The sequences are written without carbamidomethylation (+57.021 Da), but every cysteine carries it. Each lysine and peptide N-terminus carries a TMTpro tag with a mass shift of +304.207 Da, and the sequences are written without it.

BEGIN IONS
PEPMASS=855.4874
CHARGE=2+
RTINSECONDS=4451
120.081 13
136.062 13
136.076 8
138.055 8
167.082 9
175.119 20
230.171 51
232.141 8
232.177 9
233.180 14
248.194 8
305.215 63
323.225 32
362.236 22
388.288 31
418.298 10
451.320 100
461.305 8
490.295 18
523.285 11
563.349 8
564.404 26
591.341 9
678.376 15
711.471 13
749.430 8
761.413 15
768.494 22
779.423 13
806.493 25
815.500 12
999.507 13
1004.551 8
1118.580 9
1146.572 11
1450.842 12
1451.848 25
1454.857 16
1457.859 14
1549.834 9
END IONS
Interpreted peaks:
451.32,y1
564.40,y2
711.47,y3
768.49,y4
362.24,b1
490.30,b2
591.34,b3
678.38,b4
779.42,b5
999.51,b7
1146.57,b8
761.41,b5-H2O
563.35,a3
1118.58,a8
120.08,imm. F
136.08,imm. Y
305.22,whole tag
Proposed peptides: {"GQTSTYGFLK": 0.99}
Chemical formula: C66[13C]14H126N14[15N]4O22
Calculated mass: 1708.9645 Da
Mass error: -2.5 ppm
Intensity explained: 51%
Backbone bonds with an ion: 9 of 9
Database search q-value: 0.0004
Measured neutral mass: 1708.960 Da
Order taken from the database: none

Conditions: The sample analysed here came from Mus musculus. Conditions of this sample: run type: fraction series; material: leukemia cells from xenograft; health: CRLF2-rearranged Ph-like B-cell acute lymphoblastic leukemia; treatment: ruxolitinib in vivo; extract: TiO2 phosphopeptide enrichment; mixed channels: ruxolitinib 0, 3, 7, 28, 56 days in two xenograft models; fraction: 17. The proteins had been digested by trypsin. Measured on Q Exactive HF (HCD).